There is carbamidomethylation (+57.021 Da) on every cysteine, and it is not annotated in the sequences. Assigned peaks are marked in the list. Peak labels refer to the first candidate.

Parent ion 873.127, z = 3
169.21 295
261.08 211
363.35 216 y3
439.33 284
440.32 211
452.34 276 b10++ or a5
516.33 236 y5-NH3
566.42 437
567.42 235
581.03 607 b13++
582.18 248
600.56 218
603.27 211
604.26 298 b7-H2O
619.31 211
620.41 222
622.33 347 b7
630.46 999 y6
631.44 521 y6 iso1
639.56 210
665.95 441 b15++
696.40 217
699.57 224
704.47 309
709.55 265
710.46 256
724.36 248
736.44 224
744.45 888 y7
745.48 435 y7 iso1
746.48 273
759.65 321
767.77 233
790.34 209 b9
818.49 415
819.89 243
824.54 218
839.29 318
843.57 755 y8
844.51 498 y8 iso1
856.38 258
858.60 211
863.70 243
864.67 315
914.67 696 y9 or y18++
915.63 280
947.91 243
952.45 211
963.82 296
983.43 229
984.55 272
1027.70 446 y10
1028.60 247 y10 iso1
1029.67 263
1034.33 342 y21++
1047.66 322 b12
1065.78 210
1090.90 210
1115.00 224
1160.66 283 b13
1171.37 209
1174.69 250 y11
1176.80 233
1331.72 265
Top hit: SGTSM[+15.9949]AAPALSGIVALM[+15.9949]LAVNPGLSTR (confidence 90%)
Calculated mass: 2616.3615 Da
Share of listed intensity explained: 46%
Protein match: subtilisin (SUB1, S8F5S3)
Neutral mass: 2616.359 Da
Order not fixed by the main ion series: S1-A6, P8-A9, L10-G12, V14-A15, L18-A19, P22-L24, S25-R27

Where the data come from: Organism(s): Toxoplasma gondii. Protein cleavage by trypsin. Run on Orbitrap Eclipse. Fragment masses are of low resolution, good to about 0.5 m/z.